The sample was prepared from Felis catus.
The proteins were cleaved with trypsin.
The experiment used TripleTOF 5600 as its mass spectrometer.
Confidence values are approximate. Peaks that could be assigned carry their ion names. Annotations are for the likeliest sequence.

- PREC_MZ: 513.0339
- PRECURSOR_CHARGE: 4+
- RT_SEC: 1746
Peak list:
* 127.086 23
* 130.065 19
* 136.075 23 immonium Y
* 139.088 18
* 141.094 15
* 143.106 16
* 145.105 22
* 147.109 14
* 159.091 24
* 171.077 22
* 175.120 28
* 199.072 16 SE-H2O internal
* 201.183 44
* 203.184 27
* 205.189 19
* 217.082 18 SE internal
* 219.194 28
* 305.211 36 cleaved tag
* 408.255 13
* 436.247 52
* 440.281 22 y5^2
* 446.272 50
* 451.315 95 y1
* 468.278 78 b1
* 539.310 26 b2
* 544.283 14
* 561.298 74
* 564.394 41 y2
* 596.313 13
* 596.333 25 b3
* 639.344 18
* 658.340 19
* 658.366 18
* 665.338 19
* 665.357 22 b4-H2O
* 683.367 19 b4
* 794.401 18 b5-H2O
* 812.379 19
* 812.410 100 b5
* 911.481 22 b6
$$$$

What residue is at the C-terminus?
The residue is lysine (K).

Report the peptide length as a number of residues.
The peptide is 14 residues long.

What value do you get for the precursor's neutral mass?
Using (m/z − 1.00728) × 4, the mass is 2048.106 Da.

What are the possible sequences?
(itraq8)-YAGSEVASTSEVLK(itraq8)
Match probability: 0.99

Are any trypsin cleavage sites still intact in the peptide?
Missed cleavages: none.

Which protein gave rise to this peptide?
von Willebrand factor (vWF, Q28410), residues 116 to 129; number of other genes with the same peptide: 1.

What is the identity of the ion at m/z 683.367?
m/z 683.367, ion b4, the first 4 residues (YAGS), charge 1+.

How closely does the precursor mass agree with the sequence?
Computed m/z 513.0386, giving -9.1 ppm error.